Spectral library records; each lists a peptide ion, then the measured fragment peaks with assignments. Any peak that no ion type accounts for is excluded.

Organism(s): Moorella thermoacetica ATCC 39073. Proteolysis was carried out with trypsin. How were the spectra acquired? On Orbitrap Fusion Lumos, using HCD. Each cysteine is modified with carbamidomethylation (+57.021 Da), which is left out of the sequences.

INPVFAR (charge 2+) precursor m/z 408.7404
	[158.093,17] y1-NH3
	[169.134,181] internal PV-CO
	[175.119,127] y1
	[197.129,96] internal PV
	[200.140,49] a2
	[211.108,106] b2-NH3
	[219.113,20] internal FA
	[228.134,100] b2
	[229.130,24] y2-NH3
	[246.156,57] y2
	[295.177,184] y5(2+)
	[344.197,48] internal PVF
	[376.199,72] y3-NH3
	[393.225,331] y3
	[415.235,21] internal PVFA
	[475.267,12] y4-NH3
	[492.293,218] y4
	[572.321,59] y5-NH3
	[589.346,999] y5
	[686.366,18] y6-NH3
	[703.389,104] y6
Reliability: 99%

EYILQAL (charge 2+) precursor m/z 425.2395
	[132.102,999] y1
	[136.076,990] Imm-Y
	[203.138,396] y2
	[265.118,524] a2
	[275.102,224] b2-H2O
	[293.113,960] b2
	[313.187,287] y3-H2O
	[388.187,645] b3-H2O
	[406.198,696] b3
	[501.272,204] b4-H2O
	[519.277,180] b4
Reliability: 95%

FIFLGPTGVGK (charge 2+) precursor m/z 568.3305
	[120.081,465] Imm-F
	[129.103,43] y1-H2O
	[143.118,24] internal LG-CO
	[147.113,32] y1
	[171.113,26] internal LG
	[204.135,66] y2
	[233.165,999] a2
	[238.120,32] internal GPT-H2O
	[256.129,25] internal GPT
	[261.160,473] b2
	[299.172,25] y7-H2O(2+)
	[303.202,33] y3
	[313.151,24] internal GPTG
	[318.181,35] internal FLG
	[355.199,32] internal PTGV
	[360.225,96] y4
	[408.228,121] b3
	[412.219,92] internal PTGVG
	[558.325,167] y6
	[597.339,51] y7-H2O
	[615.347,685] y7
	[728.431,273] y8
	[875.500,558] y9
Reliability: 99%

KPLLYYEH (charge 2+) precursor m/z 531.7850
	[110.072,409] Imm-H
	[136.076,874] Imm-Y
	[156.077,999] y1
	[267.109,228] y2-H2O
	[285.120,205] y2
	[448.184,311] y3
	[467.741,198] y7(2+)
	[611.247,400] y4
	[724.328,508] y5
	[934.467,775] y7
Reliability: 99%